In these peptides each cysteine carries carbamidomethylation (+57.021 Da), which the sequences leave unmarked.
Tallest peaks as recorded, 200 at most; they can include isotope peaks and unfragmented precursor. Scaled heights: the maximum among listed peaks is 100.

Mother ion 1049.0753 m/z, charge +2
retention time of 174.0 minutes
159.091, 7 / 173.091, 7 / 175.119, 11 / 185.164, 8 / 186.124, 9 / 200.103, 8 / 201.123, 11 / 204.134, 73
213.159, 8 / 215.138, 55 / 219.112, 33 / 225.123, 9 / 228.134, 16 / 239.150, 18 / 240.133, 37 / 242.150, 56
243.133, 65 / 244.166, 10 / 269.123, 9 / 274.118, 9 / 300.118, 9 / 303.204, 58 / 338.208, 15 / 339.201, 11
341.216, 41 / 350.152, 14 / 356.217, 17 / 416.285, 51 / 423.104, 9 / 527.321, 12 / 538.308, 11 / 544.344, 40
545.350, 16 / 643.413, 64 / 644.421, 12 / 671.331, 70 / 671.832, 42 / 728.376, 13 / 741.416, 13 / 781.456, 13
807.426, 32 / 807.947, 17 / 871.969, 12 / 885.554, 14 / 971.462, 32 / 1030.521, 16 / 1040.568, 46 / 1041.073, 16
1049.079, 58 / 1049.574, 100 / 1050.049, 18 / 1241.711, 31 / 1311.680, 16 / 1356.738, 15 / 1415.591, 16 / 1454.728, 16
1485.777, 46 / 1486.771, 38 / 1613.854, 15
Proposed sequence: EILQKEDDLQEIVQLVGK (very high, 99%)
Mods: none
Elemental formula: C92H157N23O32
Precursor error: -0.2 ppm
Matched intensity: 75%
Cleavages seen: 13 of 17
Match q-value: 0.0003
Observed mass: 2096.136 Da
Order not shown by the fragments: E1-I2, L9-E11, G17-K18
Ion assignments: 1049.574 precursor++ isotope, 204.134 y2, 671.331 b11++, 243.133 b2, 643.413 y6, 1049.079 precursor++, 303.204 y3, 242.150 int. LQ, 215.138 a2, 416.285 y4, 1040.568 precursor-NH3++, 1485.777 y13, 671.832 b11++ isotope, 341.216 int. IVQ, 544.344 y5, 1486.771 y13 isotope, 971.462 b8, 1241.711 y11, 356.217 b3, 228.134 int. VQ, 1041.073 precursor-NH3++ isotope, 545.350 y5 isotope, 1454.728 b12, 1356.738 y12, 338.208 b3-H2O, 1613.854 y14, 741.416 b6, 527.321 y5-NH3, 644.421 y6 isotope, 225.123 b2-H2O, 186.124 y2-H2O, 213.159 int. IV, 185.164 int. IV-CO

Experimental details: Protease for the digest: trypsin. The peptides were measured on Orbitrap Fusion.